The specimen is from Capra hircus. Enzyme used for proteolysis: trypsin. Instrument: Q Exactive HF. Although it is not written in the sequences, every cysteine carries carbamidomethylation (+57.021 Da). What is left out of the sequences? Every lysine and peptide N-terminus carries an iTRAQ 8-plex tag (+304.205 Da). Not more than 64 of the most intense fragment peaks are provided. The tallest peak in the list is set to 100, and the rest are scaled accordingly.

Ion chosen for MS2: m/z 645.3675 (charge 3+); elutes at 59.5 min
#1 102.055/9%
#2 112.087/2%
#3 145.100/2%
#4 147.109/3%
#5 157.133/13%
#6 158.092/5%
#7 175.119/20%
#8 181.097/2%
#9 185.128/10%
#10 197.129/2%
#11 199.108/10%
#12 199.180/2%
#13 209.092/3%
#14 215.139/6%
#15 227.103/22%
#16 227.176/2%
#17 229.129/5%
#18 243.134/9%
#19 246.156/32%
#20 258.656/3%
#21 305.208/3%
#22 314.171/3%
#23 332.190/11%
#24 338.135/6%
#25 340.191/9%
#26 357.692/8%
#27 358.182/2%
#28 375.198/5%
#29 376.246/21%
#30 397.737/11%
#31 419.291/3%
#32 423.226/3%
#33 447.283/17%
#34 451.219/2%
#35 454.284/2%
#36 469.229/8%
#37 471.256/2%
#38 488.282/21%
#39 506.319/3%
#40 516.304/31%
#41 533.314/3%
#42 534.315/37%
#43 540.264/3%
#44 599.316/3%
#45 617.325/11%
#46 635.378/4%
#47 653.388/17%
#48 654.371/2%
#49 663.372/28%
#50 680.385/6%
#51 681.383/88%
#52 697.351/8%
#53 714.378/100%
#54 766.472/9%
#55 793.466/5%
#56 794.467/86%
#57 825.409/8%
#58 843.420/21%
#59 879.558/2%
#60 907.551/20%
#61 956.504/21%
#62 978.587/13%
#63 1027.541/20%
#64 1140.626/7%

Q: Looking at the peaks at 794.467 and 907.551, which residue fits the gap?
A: Observed 113.084, residue mass 113.084, matched to leucine or isoleucine (L/I).

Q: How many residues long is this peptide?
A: Its length is 15 residues.

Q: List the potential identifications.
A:
1. AASFLLALEPELEAR: near certain, 99%

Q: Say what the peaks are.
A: 714.378: y(6), 681.383: b(4), 794.467: b(5), 534.315: b(3), 246.156: y(2), 516.304: b(3)-H2O, 663.372: b(4)-H2O, 227.103: int(EP), 956.504: y(8), 376.246: b(1), 488.282: y(4), 843.420: y(7), 907.551: b(6), 175.119: y(1), 1027.541: y(9), 447.283: b(2), 653.388: a(4), 157.133: int(LA-CO), 978.587: b(7), 617.325: y(5), 185.128: int(LA), 199.108: int(EP-CO), 766.472: a(5), 102.055: Imm-E, 243.134: int(LE), 825.409: y(7)-H2O, 357.692: y(6)^2+, 697.351: y(6)-NH3, 469.229: int(LEPE), 1140.626: y(10), 215.139: int(LE-CO), 229.129: y(2)-NH3, 375.198: y(3), 158.092: y(1)-NH3, 599.316: y(5)-H2O, 314.171: int(ALE), 506.319: a(3), 540.264: int(PELEA), 209.092: int(EP-H2O), 419.291: a(2), 471.256: y(4)-NH3, 227.176: int(LL), 112.087: Imm-R-NH3, 879.558: a(6), 199.180: int(LL-CO)

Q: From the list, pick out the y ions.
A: y1, y2, y3, y4, y5, y6, y7, y8, y9 and y10.